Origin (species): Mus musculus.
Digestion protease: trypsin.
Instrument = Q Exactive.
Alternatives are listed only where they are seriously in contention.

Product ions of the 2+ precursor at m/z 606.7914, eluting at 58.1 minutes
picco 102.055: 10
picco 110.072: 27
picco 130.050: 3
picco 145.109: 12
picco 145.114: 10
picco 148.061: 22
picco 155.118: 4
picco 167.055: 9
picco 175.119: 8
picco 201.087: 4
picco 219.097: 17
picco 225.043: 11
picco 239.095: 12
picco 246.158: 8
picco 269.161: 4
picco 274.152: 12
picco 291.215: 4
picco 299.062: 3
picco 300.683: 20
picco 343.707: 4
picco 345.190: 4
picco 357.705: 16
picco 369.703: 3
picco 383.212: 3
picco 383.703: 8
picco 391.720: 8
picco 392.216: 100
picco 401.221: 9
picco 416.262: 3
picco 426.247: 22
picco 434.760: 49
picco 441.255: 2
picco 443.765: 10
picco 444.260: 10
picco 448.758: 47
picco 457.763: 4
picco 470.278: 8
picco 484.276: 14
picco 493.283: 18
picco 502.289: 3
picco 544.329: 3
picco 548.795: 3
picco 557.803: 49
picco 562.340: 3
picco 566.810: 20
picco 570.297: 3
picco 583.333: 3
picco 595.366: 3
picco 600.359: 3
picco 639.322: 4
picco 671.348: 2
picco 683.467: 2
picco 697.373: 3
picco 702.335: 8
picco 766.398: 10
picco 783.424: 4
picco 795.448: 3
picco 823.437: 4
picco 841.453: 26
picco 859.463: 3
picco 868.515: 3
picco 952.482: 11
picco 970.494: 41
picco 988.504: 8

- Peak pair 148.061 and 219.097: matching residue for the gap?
  The gap is 71.036, which matches alanine (A), residue mass 71.037.

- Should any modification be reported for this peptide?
  Yes - an iTRAQ 4-plex tag on the N-terminus and phosphorylation on S6.

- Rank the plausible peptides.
  (itraq4)-EAVRNS(ph)LAE
Reliability: near certain

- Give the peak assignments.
  y(1) (148.06), y(2) (219.10), b(1) (274.15), b(2) (345.19), b(3) (444.26), b(4) (600.36), b(4)^2 (300.68), b(5)^2 (357.71), y(1)-H2O (130.05), y(2)-H2O (201.09), y(6)-H3PO4 (671.35), y(8)-H3PO4 (841.45), b(3)-H2O (426.25), b(4)-NH3 (583.33), b(5)-NH3 (697.37), b(6)-H3PO4 (783.42), b(6)-H3PO4^2 (392.22), b(7)-H3PO4^2 (448.76), b(8)-H3PO4^2 (484.28), a(1) (246.16), a(3) (416.26), precursor-H3PO4^2 (557.80), int. AVRN (441.26), E immonium (102.06), intact tag (145.11)